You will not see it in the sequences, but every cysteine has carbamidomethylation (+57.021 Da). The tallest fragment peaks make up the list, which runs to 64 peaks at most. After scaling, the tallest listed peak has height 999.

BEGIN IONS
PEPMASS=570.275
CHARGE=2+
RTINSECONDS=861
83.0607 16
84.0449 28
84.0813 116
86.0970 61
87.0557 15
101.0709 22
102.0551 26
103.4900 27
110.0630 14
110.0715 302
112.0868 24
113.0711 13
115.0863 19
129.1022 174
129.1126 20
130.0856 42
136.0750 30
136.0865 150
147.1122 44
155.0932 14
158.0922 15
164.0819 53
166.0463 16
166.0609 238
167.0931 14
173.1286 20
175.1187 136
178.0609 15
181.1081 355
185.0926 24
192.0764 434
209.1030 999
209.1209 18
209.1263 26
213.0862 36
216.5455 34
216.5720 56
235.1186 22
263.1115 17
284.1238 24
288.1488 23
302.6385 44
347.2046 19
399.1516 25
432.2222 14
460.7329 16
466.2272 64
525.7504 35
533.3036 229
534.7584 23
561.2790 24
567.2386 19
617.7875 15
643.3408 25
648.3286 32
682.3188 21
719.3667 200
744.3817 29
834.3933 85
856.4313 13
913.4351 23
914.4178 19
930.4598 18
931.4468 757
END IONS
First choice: AHPN[Deamidated]ADSVTAR (0.99)
Formula: C46H74N16O18
Matched intensity: 64%
Bonds covered: 8 of 10
Taxon: Echinococcus multilocularis
Order not shown by the fragments: S7-V8, T9-A10
Fragment matches: 110.0715 is immonium H | 112.0868 is immonium R-NH3 | 129.1126 is immonium R | 158.0922 is y1-NH3 | 175.1187 is y1 | 181.1081 is a2 | 185.0926 is internal PN[Deamidated]-CO | 209.1030 is b2 | 213.0862 is internal PN[Deamidated] | 235.1186 is internal HP | 284.1238 is internal PN[Deamidated]A | 288.1488 is b3-H2O | 347.2046 is y3 | 399.1516 is internal PN[Deamidated]AD | 466.2272 is y9^2 | 525.7504 is y10-H2O^2 | 533.3036 is y5 | 534.7584 is y10^2 | 648.3286 is y6 | 719.3667 is y7 | 834.3933 is y8 | 913.4351 is y9-H2O | 914.4178 is y9-NH3 | 931.4468 is y9

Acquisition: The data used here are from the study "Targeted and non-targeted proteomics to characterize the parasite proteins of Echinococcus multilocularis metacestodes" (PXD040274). Sample from Echinococcus multilocularis. Peptides were generated by digestion with trypsin. Peptide fragmentation: HCD.